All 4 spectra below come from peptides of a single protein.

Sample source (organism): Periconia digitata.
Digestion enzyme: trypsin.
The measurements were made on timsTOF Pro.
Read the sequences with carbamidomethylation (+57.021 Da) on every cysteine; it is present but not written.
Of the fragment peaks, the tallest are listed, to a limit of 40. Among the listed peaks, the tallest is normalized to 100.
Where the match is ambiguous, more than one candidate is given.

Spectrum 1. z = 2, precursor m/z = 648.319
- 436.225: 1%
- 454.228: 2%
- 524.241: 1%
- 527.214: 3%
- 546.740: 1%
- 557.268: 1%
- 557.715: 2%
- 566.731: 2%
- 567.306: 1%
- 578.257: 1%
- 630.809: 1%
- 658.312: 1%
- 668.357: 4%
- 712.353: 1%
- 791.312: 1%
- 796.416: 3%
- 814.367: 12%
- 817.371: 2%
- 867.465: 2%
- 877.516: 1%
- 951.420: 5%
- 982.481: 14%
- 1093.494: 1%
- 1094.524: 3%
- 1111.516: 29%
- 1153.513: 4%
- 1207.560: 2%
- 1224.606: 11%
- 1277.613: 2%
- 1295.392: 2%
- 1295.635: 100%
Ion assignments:
567.306: y4
668.357: y5
796.416: y6
982.481: y8
1111.516: y9
1224.606: y10
1295.635: precursor
Candidates, best first:
1) AIEDAQTEYKK (confidence 99%)

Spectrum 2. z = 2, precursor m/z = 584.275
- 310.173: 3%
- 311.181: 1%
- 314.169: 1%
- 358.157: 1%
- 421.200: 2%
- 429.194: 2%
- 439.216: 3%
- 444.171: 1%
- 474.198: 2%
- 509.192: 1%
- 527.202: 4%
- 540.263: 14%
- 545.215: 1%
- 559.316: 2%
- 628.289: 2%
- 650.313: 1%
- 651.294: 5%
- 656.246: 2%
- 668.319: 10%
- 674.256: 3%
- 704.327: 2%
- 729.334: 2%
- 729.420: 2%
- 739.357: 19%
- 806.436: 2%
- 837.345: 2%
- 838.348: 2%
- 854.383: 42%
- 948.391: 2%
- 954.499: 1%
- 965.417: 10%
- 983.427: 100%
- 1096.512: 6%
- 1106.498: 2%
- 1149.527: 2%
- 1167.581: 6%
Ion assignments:
310.173: y2
439.216: y3
540.263: y4
668.319: y5
739.357: y6
854.383: y7
983.427: y8
1096.512: y9
314.169: b3
429.194: b4
628.289: b6
729.334: b7
650.313: y5-H2O
651.294: y5-NH3
965.417: y8-H2O
358.157: internal-IED
444.171: internal-EDAQ
Candidates, best first:
1) AIEDAQTEYK (confidence 99%)

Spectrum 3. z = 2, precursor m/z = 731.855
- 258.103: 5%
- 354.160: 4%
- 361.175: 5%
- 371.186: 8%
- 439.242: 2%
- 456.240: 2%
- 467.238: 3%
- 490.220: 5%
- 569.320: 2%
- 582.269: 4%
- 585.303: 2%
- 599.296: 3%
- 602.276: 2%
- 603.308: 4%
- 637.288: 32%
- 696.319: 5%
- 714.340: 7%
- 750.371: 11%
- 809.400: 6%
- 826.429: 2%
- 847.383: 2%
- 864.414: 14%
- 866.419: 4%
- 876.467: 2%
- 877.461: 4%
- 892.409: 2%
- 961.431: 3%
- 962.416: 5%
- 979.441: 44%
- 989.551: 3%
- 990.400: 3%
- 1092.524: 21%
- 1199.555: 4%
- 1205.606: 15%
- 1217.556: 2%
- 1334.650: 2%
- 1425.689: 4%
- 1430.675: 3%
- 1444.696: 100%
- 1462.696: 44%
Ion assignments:
361.175: y3
490.220: y4
637.288: y5
750.371: y6
864.414: y7
979.441: y8
1092.524: y9
1205.606: y10
603.308: y10++
1334.650: y11
258.103: b2
371.186: b3
599.296: b5
826.429: b7
1217.556: b10
847.383: y7-NH3
961.431: y8-H2O
962.416: y8-NH3
354.160: b3-NH3
582.269: b5-NH3
696.319: b6-NH3
809.400: b7-NH3
1199.555: b10-H2O
1462.696: precursor
456.240: internal-LLDN
Candidates, best first:
1) QELLDNLFEDAR (confidence 99%)

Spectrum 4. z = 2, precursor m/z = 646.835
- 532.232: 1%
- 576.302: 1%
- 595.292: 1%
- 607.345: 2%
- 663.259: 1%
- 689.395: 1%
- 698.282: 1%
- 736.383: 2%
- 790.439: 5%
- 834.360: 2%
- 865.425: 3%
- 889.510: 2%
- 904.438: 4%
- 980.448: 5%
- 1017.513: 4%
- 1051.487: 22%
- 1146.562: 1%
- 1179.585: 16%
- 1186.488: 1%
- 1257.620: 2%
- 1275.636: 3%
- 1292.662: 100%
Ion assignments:
607.345: y5
736.383: y6
865.425: y7
980.448: y8
1051.487: y9
1179.585: y10
904.438: b8
1017.513: b9
1146.562: b10
1292.662: precursor
Candidates, best first:
1) LKADEEFAIEK (confidence 99%)

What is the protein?
Vacuolar ATP synthase subunit E (PDIGIT_LOCUS1509, A0A9W4XH92).

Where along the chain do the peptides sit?
LKADEEFAIEK (36-46), QELLDNLFEDAR (92-103), AIEDAQTEYK (151-160), AIEDAQTEYKK (151-161).

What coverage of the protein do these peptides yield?
34/230 residues (15%).